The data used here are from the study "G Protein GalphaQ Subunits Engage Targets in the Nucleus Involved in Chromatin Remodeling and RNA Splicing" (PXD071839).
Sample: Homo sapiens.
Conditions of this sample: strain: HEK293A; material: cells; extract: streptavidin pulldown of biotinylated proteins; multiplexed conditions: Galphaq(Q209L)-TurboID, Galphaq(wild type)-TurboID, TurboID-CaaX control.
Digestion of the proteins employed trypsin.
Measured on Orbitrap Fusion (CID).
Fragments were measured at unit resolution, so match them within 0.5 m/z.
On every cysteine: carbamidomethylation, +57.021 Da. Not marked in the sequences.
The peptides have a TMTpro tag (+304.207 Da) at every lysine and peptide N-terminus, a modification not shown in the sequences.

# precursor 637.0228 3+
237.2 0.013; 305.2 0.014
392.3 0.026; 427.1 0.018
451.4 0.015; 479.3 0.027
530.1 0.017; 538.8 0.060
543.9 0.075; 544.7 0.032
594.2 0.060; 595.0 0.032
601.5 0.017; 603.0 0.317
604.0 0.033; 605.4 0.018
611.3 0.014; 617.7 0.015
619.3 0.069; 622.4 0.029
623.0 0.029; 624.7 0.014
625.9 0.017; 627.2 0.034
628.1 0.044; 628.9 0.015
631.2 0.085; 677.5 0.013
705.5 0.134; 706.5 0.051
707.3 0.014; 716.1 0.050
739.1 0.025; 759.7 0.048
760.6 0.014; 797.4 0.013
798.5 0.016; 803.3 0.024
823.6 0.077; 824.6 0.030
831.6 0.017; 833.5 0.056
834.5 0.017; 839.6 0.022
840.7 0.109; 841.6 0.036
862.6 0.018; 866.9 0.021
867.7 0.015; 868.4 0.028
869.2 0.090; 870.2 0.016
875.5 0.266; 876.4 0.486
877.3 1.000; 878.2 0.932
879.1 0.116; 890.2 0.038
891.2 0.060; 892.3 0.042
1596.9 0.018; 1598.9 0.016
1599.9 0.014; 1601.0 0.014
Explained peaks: y5 = 823.6 | y7^2 +PR = 538.8 | y8^2 +Q = 603.0 | y10^2 +PE = 716.1 | y11^2 +S = 759.7 | b1 +S = 392.3 | b2 +S = 479.3 | b4 +PE = 705.5 | b5 +Q = 833.5 | b7^2 +PR = 543.9 | y3-NH3 = 622.4 | precursor-H2O^3 = 631.2 | b4 iso1 = 706.5 | y5 iso1 = 824.6 | b5 iso1 = 834.5
Peptide call: SSPEQPRPSTSK, probability 0.99
Modifications: only the fixed ones | Elemental formula: C69[13C]14H139N19[15N]4O27 | Error: -5.0 ppm | Matched intensity: 21% | Source protein: Protein PML (PML, P29590)